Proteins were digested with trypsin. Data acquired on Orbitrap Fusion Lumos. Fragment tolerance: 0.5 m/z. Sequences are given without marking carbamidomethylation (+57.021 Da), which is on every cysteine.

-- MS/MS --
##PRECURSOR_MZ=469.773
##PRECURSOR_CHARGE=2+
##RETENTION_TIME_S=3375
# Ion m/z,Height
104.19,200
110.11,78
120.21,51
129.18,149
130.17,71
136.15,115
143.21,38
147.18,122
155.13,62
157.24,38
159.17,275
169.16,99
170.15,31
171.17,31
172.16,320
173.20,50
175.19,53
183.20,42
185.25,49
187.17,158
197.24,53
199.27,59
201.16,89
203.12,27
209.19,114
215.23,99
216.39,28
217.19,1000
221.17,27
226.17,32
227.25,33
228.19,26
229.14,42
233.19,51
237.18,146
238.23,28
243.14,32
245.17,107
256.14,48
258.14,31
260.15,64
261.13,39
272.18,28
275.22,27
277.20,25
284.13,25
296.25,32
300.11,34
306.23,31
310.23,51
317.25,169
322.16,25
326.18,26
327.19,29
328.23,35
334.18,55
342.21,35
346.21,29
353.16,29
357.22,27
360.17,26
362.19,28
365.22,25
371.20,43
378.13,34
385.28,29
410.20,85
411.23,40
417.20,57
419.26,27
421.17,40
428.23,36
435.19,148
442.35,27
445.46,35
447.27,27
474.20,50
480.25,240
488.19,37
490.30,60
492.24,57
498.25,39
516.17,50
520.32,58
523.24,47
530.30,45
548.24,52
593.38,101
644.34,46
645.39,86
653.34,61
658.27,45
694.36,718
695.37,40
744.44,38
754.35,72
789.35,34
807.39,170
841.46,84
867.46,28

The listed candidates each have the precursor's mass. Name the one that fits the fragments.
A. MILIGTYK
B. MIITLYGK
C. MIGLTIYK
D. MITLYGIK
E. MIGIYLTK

Choice D (MITLYGIK).

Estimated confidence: very strong
Peak assignments: {"217.19": "a2", "694.36": "y6", "480.25": "y4", "807.39": "y7", "317.25": "y3", "129.18": "y1-H2O", "147.18": "y1", "136.15": "imm(Y)", "245.17": "b2", "593.38": "y5", "260.15": "y2", "695.37": "y6 iso1", "328.23": "b3-H2O", "243.14": "y2-NH3", "346.21": "b3"}